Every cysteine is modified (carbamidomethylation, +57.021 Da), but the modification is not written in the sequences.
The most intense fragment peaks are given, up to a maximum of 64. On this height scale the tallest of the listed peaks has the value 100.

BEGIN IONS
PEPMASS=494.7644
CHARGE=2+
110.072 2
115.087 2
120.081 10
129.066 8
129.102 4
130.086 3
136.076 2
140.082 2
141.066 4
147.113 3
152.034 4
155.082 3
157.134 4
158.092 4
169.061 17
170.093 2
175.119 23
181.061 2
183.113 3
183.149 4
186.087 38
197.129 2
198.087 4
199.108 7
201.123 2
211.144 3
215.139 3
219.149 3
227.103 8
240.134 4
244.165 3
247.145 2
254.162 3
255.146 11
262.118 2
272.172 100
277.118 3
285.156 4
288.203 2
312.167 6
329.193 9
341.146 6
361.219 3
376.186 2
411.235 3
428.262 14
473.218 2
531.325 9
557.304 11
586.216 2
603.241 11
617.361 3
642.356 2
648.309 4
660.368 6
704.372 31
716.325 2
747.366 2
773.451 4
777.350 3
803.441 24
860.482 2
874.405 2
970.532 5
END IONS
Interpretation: GQVFEVGPR
Assignment confidence: near certain
Not ruled out: nothing close
Modified residues: none
Precursor error: +0.5 ppm
Explained intensity: 67%
Cleavages seen: 7 of 8
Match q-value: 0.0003
Residues the ladder does not order: G1-Q2
Matched peaks: 120.081 [imm(F)], 155.082 [GP internal], 158.092 [a2], 169.061 [b2-NH3], 175.119 [y1], 186.087 [b2], 219.149 [VF-CO internal], 247.145 [VF internal], 254.162 [y2-H2O], 255.146 [y2-NH3], 272.172 [y2], 277.118 [FE internal], 285.156 [b3], 312.167 [y3-NH3], 329.193 [y3], 376.186 [VFE internal], 411.235 [y4-NH3], 428.262 [y4], 557.304 [y5], 704.372 [y6], 803.441 [y7]

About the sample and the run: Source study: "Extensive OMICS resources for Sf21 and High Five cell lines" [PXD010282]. Organisms in this study: Spodoptera frugiperda and Trichoplusia ni. The sample: strain: Sf21; material: cells; extract: tryptic peptides, high pH reversed-phase prefractionated; method: MaxQuant Andromeda peak list, HCD FTMS. The sample was digested using trypsin. The software merged each recognised isotope cluster into one peak at charge 1.